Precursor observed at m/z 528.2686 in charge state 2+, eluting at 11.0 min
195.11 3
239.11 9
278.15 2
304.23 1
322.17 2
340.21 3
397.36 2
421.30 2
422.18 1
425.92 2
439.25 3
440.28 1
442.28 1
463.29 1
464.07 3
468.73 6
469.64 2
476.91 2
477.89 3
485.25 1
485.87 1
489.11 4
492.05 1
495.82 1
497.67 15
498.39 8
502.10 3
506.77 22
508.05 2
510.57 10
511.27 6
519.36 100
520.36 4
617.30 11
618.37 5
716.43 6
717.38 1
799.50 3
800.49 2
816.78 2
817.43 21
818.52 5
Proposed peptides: {"THTVPQNMK": 0.99}
Elemental formula: C44H74N14O14S | Theoretical neutral mass: 1054.5230 Da | Mass error: -0.3 ppm | Share of listed intensity explained: 64% | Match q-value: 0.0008 | Protein match: Sorbitol dehydrogenase (gutB, Q06004) | Position in protein: 2-10 | Order not shown by the fragments: P5-K9
Peak annotations:
ion	m/z
b2	239.11
b3	340.21
b4-H2O	421.30
b4	439.25
b4 13C	440.28
y8-H2O 2+	468.73
y8 2+	477.89
prec-H2O 2+	519.36
y5	617.30
y5 13C	618.37
y6	716.43
y6 13C	717.38
y7-H2O	799.50
y7	817.43
y7 13C	818.52

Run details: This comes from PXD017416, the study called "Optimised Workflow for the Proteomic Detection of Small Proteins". The origin of the sample is Bacillus subtilis subsp. subtilis str. 168. Experimental condition: strain: 168 trp+; material: cells; extract: Lys-C digest; method: LTQ Orbitrap Elite, CID. The technique used to fragment the peptides was CID. Fragment m/z values are accurate only to about 0.5.